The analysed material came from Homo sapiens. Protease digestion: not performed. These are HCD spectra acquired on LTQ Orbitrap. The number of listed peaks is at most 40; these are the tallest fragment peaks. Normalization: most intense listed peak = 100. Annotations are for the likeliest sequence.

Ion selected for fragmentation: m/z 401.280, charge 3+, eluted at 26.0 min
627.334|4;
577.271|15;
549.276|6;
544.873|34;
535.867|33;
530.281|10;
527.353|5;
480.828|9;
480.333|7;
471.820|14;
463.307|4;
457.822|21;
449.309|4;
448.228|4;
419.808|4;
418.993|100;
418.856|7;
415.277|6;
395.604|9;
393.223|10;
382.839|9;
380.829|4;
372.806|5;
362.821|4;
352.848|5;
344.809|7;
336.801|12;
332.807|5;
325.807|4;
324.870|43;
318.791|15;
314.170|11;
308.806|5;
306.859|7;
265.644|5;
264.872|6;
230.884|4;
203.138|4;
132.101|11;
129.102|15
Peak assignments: 132.101 = y1 +L | 415.277 = b6^2 | 471.820 = b7^2 +I | 535.867 = b8^2 +K | 463.307 = b7-NH3^2 | 527.353 = b8-NH3^2 | 395.604 = prec-NH3^3
Leading candidate: KRKRFLIKL
Match probability: 0.90
Next best: none close
Chemical formula: C57H104N18O10
Share of listed intensity explained: 17%
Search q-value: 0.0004
Measured neutral mass: 1200.818 Da
Likely interfering peptide: GRFSEPHARF (3+, m/z 401.87): 393.223 = y3 | 448.228 = b4 | 530.281 = y4 | 577.271 = b5 | 627.334 = y5